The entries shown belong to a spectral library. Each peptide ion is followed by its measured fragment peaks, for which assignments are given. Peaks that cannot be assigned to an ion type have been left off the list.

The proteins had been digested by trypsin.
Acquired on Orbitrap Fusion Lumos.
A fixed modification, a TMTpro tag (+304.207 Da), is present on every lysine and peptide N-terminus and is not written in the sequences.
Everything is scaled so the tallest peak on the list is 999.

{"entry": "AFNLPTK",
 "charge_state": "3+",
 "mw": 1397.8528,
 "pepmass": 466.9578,
 "mass_to_charge": [120.080,262.118,305.214,325.214,348.256,376.251,451.320,495.326,523.319,534.355,552.366,609.367,631.409,637.362,649.419,722.450,750.446],
 "i": [104,42,71,171,53,394,411,43,443,37,445,170,64,999,470,86,94],
 "annotation": ["Imm-F","int. FN","whole tag","y3²⁺","a1","b1","y1","a2","b2","y2-H2O","y2","a3","y3-H2O","b3","y3","a4","b4"]}
Match probability: 98%

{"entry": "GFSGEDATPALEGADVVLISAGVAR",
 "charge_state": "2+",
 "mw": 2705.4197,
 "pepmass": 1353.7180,
 "mass_to_charge": [175.118,362.235,509.306,560.315,596.335,673.394,782.397,897.427,968.464,984.615,1051.495,1069.507,1227.707,1237.616,1345.213,1637.917,1638.929,1810.005,1811.005],
 "i": [203,220,241,362,219,169,273,784,421,403,260,815,420,231,542,609,999,291,436],
 "annotation": ["y1","b1","b2","y6","b3","y7","b5","b6","b7","y10","b8-H2O","b8","y13","b10","precursor-NH3²⁺","y17","y17 13C","y19","y19 13C"]}
Match probability: 99%

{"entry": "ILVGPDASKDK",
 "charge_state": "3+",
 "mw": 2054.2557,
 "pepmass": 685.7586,
 "mass_to_charge": [305.214,390.305,418.298,451.320,531.383,566.350,578.865,630.451,687.474,704.421,713.413,762.950,802.978,899.555,1368.806,1425.828],
 "i": [557,414,999,822,396,163,449,429,163,84,341,195,137,138,146,242],
 "annotation": ["whole tag","a1","b1","y1","b2","y2","y5²⁺","b3","b4","y8-H2O²⁺","y8²⁺","y9²⁺","b10²⁺","b6","y7","y8"]}
Match probability: 99%

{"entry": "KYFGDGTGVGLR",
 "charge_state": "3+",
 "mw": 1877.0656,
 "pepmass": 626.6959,
 "mass_to_charge": [305.216,328.199,345.224,369.264,442.274,450.794,524.330,610.349,659.382,717.897,767.436,774.416,787.440,795.948,831.437,978.508,1141.565],
 "i": [137,64,67,164,452,67,114,210,999,224,113,72,82,153,170,147,212],
 "annotation": ["whole tag","y3-NH3","y3","b1²⁺","b2-NH3²⁺","b2²⁺","b3²⁺","b5²⁺","y7","b8²⁺","b9²⁺","y8","b10-NH3²⁺","b10²⁺","y9","y10","y11"]}
Match probability: 99%

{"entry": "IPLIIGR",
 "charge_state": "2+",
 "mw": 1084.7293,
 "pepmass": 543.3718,
 "mass_to_charge": [175.119,215.113,232.140,305.214,324.227,328.197,345.224,390.304,418.299,437.312,441.281,458.308,494.332,515.351,534.363,600.442,628.435,651.418,668.444,713.522,741.519,854.604],
 "i": [251,97,73,277,312,116,71,333,888,106,33,82,60,40,30,61,476,228,999,43,348,43],
 "annotation": ["y1","y2-NH3","y2","whole tag","int. PLI","y3-NH3","y3","a1","b1","int. PLII","y4-NH3","y4","int. PLIIG","b2","precursor-H2O²⁺","a3","b3","y6-NH3","y6","a4","b4","b5"]}
Match probability: 95%